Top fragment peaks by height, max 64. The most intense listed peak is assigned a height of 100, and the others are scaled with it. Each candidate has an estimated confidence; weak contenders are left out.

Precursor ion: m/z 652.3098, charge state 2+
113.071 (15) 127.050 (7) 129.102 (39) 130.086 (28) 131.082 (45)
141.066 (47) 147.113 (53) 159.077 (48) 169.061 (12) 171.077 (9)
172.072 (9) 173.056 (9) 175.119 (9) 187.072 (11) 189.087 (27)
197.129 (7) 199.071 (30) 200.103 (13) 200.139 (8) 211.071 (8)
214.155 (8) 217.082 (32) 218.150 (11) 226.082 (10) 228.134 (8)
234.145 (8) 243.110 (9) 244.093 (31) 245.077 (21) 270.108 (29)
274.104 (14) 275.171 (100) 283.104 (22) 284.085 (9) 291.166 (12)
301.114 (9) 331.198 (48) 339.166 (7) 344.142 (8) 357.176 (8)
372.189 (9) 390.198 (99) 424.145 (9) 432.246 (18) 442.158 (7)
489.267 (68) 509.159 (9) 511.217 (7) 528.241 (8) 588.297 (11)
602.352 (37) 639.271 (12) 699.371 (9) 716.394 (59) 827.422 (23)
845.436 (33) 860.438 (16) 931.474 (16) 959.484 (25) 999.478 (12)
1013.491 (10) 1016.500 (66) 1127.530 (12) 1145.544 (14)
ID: ASEGNENLVDGAK, probability 99%
Modifications: none
Precursor error: -0.1 ppm
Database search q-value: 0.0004
Neutral mass: 1302.605 Da
Peak annotations: y1-H2O (129.102) | y1-NH3 (130.086) | a2 (131.082) | b2-H2O (141.066) | y1 (147.113) | b2 (159.077) | internal EG-H2O (169.061) | internal GN (172.072) | internal DG (173.056) | internal EG (187.072) | internal SE-CO (189.087) | internal SE-H2O (199.071) | y2-H2O (200.139) | internal SE (217.082) | y2 (218.150) | internal NE-H2O (226.082) | internal NL (228.134) | internal NE (244.093) | b3-H2O (270.108) | internal SEG (274.104) | y3 (275.171) | internal EGN-H2O (283.104) | internal EGN (301.114) | internal ENL-H2O (339.166) | internal ENL (357.176) | y4-H2O (372.189) | y4 (390.198) | b5-NH3 (442.158) | y5 (489.267) | y6 (602.352) | y7-NH3 (699.371) | y7 (716.394) | y8-H2O (827.422) | y8 (845.436) | y9 (959.484) | y10-NH3 (999.478) | y10 (1016.500) | y11-H2O (1127.530) | y11 (1145.544)

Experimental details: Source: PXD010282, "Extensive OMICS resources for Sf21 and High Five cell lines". Species listed for the study: Spodoptera frugiperda and Trichoplusia ni. The sample: strain: Sf21; material: cells; extract: tryptic peptides, high pH reversed-phase prefractionated; method: MaxQuant Andromeda peak list, HCD FTMS. Peptides were generated by digestion with trypsin. Fragment peaks have been charge-reduced to 1+ wherever their charge could be determined.